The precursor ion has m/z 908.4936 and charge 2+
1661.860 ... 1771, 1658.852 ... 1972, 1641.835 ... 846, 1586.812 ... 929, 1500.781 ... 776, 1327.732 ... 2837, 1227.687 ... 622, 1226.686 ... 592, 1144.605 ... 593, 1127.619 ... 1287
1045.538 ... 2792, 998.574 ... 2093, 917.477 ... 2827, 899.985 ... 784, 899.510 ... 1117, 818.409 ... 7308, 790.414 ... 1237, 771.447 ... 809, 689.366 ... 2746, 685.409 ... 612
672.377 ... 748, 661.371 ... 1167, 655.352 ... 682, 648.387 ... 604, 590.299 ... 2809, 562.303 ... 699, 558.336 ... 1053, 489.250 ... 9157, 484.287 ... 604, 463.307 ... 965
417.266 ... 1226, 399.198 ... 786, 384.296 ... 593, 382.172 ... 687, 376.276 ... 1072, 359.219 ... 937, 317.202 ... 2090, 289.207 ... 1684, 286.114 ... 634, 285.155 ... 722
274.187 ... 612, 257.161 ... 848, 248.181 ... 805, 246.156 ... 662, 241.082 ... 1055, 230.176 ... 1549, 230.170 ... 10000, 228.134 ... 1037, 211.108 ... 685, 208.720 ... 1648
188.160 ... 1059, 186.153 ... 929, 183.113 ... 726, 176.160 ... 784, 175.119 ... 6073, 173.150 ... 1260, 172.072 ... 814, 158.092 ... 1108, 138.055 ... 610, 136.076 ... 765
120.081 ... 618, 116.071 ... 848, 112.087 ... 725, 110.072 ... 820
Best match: (+229.16)-SGDTVEVQVNGNLVR
ID confidence: 99%
Other contenders: none in contention
Modifications: a TMT 6/10/11-plex tag on the N-terminus; Chemical formula: C73[13C]4H131N22[15N]O27; Intensity explained: 72%; Bonds covered: 11 of 14; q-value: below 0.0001; Protein: Proton-coupled zinc antiporter SLC30A1 (SLC30A1, Q9Y6M5); Location: 214-228; Species: Homo sapiens
Fragment ions:
1661.860 ... 1771 [unassigned], 1658.852 ... 1972 [unassigned], 1641.835 ... 846 [unassigned], 1586.812 ... 929 [unassigned], 1500.781 ... 776 [unassigned], 1327.732 ... 2837 [y12], 1227.687 ... 622 [y11 13C], 1226.686 ... 592 [y11], 1144.605 ... 593 [b9], 1127.619 ... 1287 [y10]
1045.538 ... 2792 [b8], 998.574 ... 2093 [y9], 917.477 ... 2827 [b7], 899.985 ... 784 [prec-17(2+)], 899.510 ... 1117 [y8], 818.409 ... 7308 [b6], 790.414 ... 1237 [a6], 771.447 ... 809 [y7], 689.366 ... 2746 [b5], 685.409 ... 612 [unassigned]
672.377 ... 748 [y6], 661.371 ... 1167 [a5], 655.352 ... 682 [y6-17], 648.387 ... 604 [unassigned], 590.299 ... 2809 [b4], 562.303 ... 699 [a4], 558.336 ... 1053 [y5], 489.250 ... 9157 [b3], 484.287 ... 604 [y4-17], 463.307 ... 965 [unassigned]
417.266 ... 1226 [unassigned], 399.198 ... 786 [internal QVNG], 384.296 ... 593 [unassigned], 382.172 ... 687 [unassigned], 376.276 ... 1072 [unassigned], 359.219 ... 937 [unassigned], 317.202 ... 2090 [b1], 289.207 ... 1684 [a1], 286.114 ... 634 [internal NGN], 285.155 ... 722 [internal GNL]
274.187 ... 612 [y2], 257.161 ... 848 [y2-17], 248.181 ... 805 [unassigned], 246.156 ... 662 [unassigned], 241.082 ... 1055 [unassigned], 230.176 ... 1549 [unassigned], 230.170 ... 10000 [whole tag], 228.134 ... 1037 [internal VQ], 211.108 ... 685 [unassigned], 208.720 ... 1648 [unassigned]
188.160 ... 1059 [unassigned], 186.153 ... 929 [unassigned], 183.113 ... 726 [unassigned], 176.160 ... 784 [unassigned], 175.119 ... 6073 [y1], 173.150 ... 1260 [unassigned], 172.072 ... 814 [internal NG], 158.092 ... 1108 [y1-17], 138.055 ... 610 [unassigned], 136.076 ... 765 [unassigned]
120.081 ... 618 [unassigned], 116.071 ... 848 [unassigned], 112.087 ... 725 [imm(R-17)], 110.072 ... 820 [unassigned]

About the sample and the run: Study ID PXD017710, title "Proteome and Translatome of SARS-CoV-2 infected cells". Origin (species): Homo sapiens. Experimental condition: run type: fraction series; material: cells; fraction: 2. The digestion used trypsin. Mass spectrometer: Q Exactive HF. Fragmentation method: HCD.